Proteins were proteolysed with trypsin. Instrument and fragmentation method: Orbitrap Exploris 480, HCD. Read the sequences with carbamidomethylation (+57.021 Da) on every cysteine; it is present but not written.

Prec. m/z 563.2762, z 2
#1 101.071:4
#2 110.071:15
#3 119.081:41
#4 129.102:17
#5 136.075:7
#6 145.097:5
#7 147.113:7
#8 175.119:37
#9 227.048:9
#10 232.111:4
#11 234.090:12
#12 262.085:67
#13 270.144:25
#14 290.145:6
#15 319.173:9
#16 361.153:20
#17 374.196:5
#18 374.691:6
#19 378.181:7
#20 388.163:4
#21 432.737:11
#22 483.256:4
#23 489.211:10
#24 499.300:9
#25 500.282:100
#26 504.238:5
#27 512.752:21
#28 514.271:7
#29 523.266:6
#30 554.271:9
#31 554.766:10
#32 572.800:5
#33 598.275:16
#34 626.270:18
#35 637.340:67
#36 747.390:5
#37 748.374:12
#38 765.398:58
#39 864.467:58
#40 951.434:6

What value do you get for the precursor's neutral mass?
1124.538 Da; that is (m/z − 1.00728) times 2.

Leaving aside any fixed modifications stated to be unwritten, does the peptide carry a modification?
Negative.

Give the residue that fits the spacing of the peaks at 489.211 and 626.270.
Peak-to-peak difference 137.059; matches histidine (H), residue mass 137.059.

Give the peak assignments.
y1 +R 175.119
y2 +D 290.145
y4 +PL 500.282
y5 +H 637.340
y5²⁺ 319.173
y6 +Q 765.398
y7 +V 864.467
y7²⁺ 432.737
y8²⁺ +C 512.752
b2 +TC 262.085
b3 +V 361.153
b4 +Q 489.211
b5 +H 626.270
b8 +PLD 951.434
y4-NH3 483.256
y6-H2O 747.390
y6-NH3 748.374
y6-H2O²⁺ 374.196
y6-NH3²⁺ 374.691
y8-NH3²⁺ 504.238
a2 234.090
a5 598.275
parent-H2O²⁺ 554.271
parent-NH3²⁺ 554.766
int(CVQ) 388.163
immonium Q 101.071
immonium H 110.071

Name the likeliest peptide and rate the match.
TCVQHPLDR
P(correct): 99%

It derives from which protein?
Anaerobic ribonucleoside triphosphate reductase (PN599_09965, A0AB35JBF3, Parabacteroides distasonis), residues 170 to 178; the same sequence is also encoded elsewhere (other genes: 22).

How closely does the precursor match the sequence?
m/z (calc) = 563.2771; error = -1.6 ppm.